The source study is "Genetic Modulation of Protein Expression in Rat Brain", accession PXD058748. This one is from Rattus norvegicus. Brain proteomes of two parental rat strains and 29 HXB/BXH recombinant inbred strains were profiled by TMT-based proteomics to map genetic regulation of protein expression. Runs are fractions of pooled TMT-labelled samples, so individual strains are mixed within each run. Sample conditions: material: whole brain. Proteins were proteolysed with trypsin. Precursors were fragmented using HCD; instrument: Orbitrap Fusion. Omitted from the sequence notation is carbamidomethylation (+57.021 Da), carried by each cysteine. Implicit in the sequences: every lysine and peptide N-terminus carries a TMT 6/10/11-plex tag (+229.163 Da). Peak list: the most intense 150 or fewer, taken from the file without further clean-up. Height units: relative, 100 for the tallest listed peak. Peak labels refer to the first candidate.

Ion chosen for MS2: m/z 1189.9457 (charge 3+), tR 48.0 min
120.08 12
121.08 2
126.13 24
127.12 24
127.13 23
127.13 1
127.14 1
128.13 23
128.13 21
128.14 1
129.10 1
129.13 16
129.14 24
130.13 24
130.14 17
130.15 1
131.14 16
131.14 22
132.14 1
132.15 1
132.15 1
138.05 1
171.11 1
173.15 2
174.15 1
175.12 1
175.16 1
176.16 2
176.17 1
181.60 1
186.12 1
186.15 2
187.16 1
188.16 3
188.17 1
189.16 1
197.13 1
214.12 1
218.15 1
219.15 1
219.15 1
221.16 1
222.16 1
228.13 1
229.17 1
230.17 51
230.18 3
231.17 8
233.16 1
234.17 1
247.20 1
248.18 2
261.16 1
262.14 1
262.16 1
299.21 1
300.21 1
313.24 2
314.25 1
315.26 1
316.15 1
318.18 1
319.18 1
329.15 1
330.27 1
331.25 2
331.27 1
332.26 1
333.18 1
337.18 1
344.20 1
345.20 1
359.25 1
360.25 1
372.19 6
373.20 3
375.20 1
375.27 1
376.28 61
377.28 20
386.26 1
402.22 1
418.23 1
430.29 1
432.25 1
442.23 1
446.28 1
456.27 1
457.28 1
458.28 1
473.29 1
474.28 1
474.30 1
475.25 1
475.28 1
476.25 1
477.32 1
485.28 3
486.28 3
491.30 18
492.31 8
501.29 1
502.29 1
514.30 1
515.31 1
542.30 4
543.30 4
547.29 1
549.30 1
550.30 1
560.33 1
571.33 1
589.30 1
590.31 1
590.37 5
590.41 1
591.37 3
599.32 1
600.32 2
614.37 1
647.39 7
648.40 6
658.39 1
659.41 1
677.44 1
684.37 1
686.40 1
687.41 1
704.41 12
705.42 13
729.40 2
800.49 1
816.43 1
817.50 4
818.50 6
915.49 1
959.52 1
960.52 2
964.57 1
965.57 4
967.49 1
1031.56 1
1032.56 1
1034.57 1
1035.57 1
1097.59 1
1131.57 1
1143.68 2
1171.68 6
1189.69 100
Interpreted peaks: {"376.28": "y1+ +K", "477.32": "y2+ +T", "590.41": "y3+ +L", "677.44": "y4+ +S", "1097.59": "y16++", "345.20": "b1+ +D", "402.22": "b2+ +G", "501.29": "b3+ +V", "614.37": "b4+ +L", "729.40": "b5+ +D", "816.43": "b6+ +S", "915.49": "b7+ +V", "1131.57": "b9+ +TD", "967.49": "b14++", "359.25": "y1-NH3+", "473.29": "a3+", "316.15": "int(LDS)", "560.33": "int(DSK)", "230.17": "cleaved tag", "126.13": "tag reporter", "127.12": "tag reporter", "127.13": "tag reporter", "127.13": "tag reporter", "127.14": "tag reporter", "128.13": "tag reporter", "128.13": "tag reporter", "128.14": "tag reporter", "129.13": "tag reporter", "129.14": "tag reporter", "130.13": "tag reporter", "130.14": "tag reporter", "130.15": "tag reporter", "131.14": "tag reporter", "131.14": "tag reporter", "132.14": "tag reporter isotope", "132.15": "tag reporter isotope", "231.17": "cleaved tag isotope", "360.25": "y1-NH3+ isotope", "377.28": "y1+ isotope", "474.30": "a3+ isotope", "502.29": "b3+ isotope"}
Shortlist:
- DGVLDSVTDQDSKDSTYSMSSTLSLTK - uncertain, 60%
- WPYQNGFTFHTWLRM(ox)DPVNNINVDK with an M+1 precursor - outside chance, 15%
Another sequence also explains some of the peaks.
Observed mass: 3566.815 Da